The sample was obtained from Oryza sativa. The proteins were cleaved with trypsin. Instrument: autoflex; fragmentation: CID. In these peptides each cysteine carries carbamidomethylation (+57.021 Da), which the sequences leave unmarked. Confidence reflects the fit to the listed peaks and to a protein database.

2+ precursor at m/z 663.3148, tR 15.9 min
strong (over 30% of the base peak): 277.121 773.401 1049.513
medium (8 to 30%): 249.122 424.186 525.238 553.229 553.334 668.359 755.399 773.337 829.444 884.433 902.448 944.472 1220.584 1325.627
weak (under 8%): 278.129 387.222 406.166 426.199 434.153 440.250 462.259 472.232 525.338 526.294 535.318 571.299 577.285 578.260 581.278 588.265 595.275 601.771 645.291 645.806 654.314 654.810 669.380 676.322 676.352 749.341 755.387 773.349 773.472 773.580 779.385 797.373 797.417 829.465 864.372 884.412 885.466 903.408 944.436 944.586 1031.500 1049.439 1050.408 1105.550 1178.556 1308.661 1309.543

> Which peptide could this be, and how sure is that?
FEFEPVDKLDS (prob. 0.99)

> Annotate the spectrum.
a2 = 249.122, b2 = 277.121, b3 = 424.186, int(PVDK) = 440.250, y4 = 462.259, a4 = 525.238, b4 = 553.229, int(PVDKL) = 553.334, y5 = 577.285, y10-NH3++ = 581.278, p-H2O++ = 654.314, p-NH3++ = 654.810, int(PVDKLD) = 668.359, y6 = 676.352, b6 = 749.341, y7-H2O = 755.399, y7 = 773.401, b7 = 864.372, y8-H2O = 884.433, y8 = 902.448, y9-H2O = 1031.500, y9 = 1049.513, b9 = 1105.550, y10 = 1178.556, b10 = 1220.584, p = 1325.627

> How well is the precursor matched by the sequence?
Calculated m/z: 663.3166; error: -2.8 ppm.

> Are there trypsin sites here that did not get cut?
Yes: after K8 (1 in all).

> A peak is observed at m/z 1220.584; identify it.
The peak at m/z 1220.584 is b10: the first 10 residues (FEFEPVDKLD), charge 1+.